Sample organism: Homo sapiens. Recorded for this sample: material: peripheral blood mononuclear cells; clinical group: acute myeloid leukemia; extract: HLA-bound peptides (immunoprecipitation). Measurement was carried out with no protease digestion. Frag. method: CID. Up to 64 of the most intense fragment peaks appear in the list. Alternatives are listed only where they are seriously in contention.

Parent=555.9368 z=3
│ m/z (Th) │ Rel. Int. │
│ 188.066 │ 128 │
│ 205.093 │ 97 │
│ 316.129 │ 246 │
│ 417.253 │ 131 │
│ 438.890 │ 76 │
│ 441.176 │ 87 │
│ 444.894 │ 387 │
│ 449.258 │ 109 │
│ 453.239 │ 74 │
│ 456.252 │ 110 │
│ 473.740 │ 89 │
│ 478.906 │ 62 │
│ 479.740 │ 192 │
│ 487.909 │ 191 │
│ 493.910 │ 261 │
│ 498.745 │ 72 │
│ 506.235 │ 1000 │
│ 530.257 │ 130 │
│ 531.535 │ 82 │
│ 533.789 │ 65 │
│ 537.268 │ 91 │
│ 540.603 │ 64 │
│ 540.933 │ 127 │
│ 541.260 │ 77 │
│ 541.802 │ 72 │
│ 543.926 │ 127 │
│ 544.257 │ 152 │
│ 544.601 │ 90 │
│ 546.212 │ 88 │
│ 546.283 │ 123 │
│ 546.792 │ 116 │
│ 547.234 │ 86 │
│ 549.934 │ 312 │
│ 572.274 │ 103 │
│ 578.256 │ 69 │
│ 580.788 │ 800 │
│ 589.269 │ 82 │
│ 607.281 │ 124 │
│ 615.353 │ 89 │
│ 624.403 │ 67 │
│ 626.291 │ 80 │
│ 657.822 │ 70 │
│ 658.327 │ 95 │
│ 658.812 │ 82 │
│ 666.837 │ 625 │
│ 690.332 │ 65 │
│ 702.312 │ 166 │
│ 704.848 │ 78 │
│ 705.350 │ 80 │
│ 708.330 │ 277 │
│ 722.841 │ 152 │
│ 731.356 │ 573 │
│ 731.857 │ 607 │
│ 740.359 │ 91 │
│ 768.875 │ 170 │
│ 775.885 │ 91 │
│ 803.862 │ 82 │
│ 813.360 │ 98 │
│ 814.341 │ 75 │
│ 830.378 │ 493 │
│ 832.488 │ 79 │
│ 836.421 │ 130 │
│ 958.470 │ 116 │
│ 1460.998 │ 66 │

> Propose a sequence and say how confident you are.
RAYDTTKQRPDEW
Conf.: 99%
Runners-up: none in contention

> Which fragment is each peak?
* 546.212 = y4
* 702.312 = y5
* 830.378 = y6
* 958.470 = y7
* 479.740 = y7++
* 530.257 = y8++
* 580.788 = y9++
* 506.235 = b4
* 607.281 = b5
* 708.330 = b6
* 836.421 = b7
* 666.837 = b11++
* 731.356 = b12++
* 316.129 = y2-H2O
* 813.360 = y6-NH3
* 572.274 = y9-NH3++
* 589.269 = b5-H2O
* 473.740 = b8-H2O++
* 657.822 = b11-H2O++
* 658.327 = b11-NH3++
* 722.841 = b12-NH3++
* 549.934 = p-H2O+++
* 731.857 = b12++ 13C